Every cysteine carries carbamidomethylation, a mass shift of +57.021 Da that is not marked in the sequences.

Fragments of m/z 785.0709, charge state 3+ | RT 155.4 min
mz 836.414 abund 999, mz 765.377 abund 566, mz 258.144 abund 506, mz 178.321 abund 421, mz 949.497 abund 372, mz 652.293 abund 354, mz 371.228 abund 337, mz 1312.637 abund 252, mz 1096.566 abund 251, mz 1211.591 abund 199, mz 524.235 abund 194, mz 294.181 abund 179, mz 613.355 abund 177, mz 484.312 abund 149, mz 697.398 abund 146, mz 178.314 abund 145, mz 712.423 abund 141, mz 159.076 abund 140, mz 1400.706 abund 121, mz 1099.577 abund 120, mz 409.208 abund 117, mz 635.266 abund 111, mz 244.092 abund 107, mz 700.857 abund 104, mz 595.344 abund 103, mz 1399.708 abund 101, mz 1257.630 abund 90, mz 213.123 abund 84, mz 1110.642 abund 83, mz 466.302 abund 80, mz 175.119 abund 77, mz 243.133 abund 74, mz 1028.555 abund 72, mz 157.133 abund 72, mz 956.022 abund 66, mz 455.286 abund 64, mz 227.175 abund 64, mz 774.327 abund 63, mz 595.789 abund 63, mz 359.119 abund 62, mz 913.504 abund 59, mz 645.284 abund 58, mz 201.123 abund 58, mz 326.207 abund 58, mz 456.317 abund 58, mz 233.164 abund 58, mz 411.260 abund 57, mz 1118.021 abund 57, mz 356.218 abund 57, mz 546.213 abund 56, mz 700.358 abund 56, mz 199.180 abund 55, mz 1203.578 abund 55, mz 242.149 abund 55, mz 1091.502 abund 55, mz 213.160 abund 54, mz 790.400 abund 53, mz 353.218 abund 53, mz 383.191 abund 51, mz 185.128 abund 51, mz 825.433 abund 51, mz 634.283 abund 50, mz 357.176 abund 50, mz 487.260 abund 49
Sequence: SAVLLEVNSQTDFLALQDDFK [0.50] / SAVILEVNSQTDFLALQDDFK [0.50]
Annotated peaks for the leading candidate:
mz 836.414 abund 999 [y7], mz 765.377 abund 566 [y6], mz 258.144 abund 506 [b3], mz 178.321 abund 421 [?], mz 949.497 abund 372 [y8], mz 652.293 abund 354 [y5], mz 371.228 abund 337 [b4], mz 1312.637 abund 252 [y11], mz 1096.566 abund 251 [y9], mz 1211.591 abund 199 [y10], mz 524.235 abund 194 [y4], mz 294.181 abund 179 [y2], mz 613.355 abund 177 [b6], mz 484.312 abund 149 [b5], mz 697.398 abund 146 [?], mz 178.314 abund 145 [?], mz 712.423 abund 141 [b7], mz 159.076 abund 140 [b2], mz 1400.706 abund 121 [?], mz 1099.577 abund 120 [?], mz 409.208 abund 117 [y3], mz 635.266 abund 111 [y5-NH3], mz 244.092 abund 107 [int(QD)], mz 700.857 abund 104 [?], mz 595.344 abund 103 [b6-H2O], mz 1399.708 abund 101 [?], mz 1257.630 abund 90 [b12], mz 213.123 abund 84 [?], mz 1110.642 abund 83 [?], mz 466.302 abund 80 [b5-H2O], mz 175.119 abund 77 [?], mz 243.133 abund 74 [int(LE)], mz 1028.555 abund 72 [?], mz 157.133 abund 72 [int(LA-CO)], mz 956.022 abund 66 [?], mz 455.286 abund 64 [int(VLLE)], mz 227.175 abund 64 [int(LL)], mz 774.327 abund 63 [?], mz 595.789 abund 63 [?], mz 359.119 abund 62 [int(QDD)], mz 913.504 abund 59 [b9], mz 645.284 abund 58 [?], mz 201.123 abund 58 [?], mz 326.207 abund 58 [?], mz 456.317 abund 58 [a5], mz 233.164 abund 58 [?], mz 411.260 abund 57 [?], mz 1118.021 abund 57 [?], mz 356.218 abund 57 [int(LLE)], mz 546.213 abund 56 [?], mz 700.358 abund 56 [?], mz 199.180 abund 55 [int(LL-CO)], mz 1203.578 abund 55 [?], mz 242.149 abund 55 [int(LQ)], mz 1091.502 abund 55 [?], mz 213.160 abund 54 [int(VL)], mz 790.400 abund 53 [?], mz 353.218 abund 53 [b4-H2O], mz 383.191 abund 51 [y6 2+], mz 185.128 abund 51 [int(LA)], mz 825.433 abund 51 [?], mz 634.283 abund 50 [y5-H2O], mz 357.176 abund 50 [int(LQD)], mz 487.260 abund 49 [?]

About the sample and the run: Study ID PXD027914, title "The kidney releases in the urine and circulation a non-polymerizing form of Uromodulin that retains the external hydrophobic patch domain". Experimental condition: organism: Homo sapiens; method: Orbitrap Fusion Lumos, trypsin digest, EThcD. For digestion, trypsin was used. Fragmentation method: HCD.